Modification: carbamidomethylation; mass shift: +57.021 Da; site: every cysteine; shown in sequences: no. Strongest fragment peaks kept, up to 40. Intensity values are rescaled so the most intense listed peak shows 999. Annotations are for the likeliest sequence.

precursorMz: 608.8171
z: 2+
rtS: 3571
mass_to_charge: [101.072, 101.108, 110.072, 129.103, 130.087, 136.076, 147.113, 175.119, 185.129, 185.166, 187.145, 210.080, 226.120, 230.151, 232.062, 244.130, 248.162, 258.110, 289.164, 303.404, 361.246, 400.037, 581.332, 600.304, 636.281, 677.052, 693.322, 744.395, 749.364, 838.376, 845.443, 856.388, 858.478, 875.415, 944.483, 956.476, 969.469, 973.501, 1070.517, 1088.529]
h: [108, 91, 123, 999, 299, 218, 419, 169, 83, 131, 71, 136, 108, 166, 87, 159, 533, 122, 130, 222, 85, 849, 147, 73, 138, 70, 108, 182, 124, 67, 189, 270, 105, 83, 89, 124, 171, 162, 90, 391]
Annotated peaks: imm Q = 101.072 | a(1) = 101.108 | y(1)-H2O = 129.103 | y(1)-NH3 = 130.087 | imm Y = 136.076 | y(1) = 147.113 | b(2)-H2O = 226.120 | y(2)-H2O = 230.151 | b(2) = 244.130 | y(2) = 248.162 | y(3) = 361.246 | y(5) = 581.332 | prec-NH3 2+ = 600.304 | b(6) = 693.322 | y(6) = 744.395 | b(7)-H2O = 838.376 | y(7) = 845.443 | b(7) = 856.388 | y(8)-NH3 = 956.476 | b(8) = 969.469 | y(8) = 973.501 | b(9) = 1070.517 | y(9) = 1088.529
Rank 1: KDQTYGYITK
Assignment confidence: confident
Runners-up: -
Mods: none
Formula: C55H85N13O18
Calculated mass: 1215.6136 Da
Mass error: +5.0 ppm
Share of listed intensity explained: 65%
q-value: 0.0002
Protein's organism: Drosophila melanogaster
Neutral mass: 1215.620 Da

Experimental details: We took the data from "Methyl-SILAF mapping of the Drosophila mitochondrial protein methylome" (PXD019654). Organism(s): Drosophila melanogaster. The proteins were cleaved with trypsin. Fragmentation: HCD.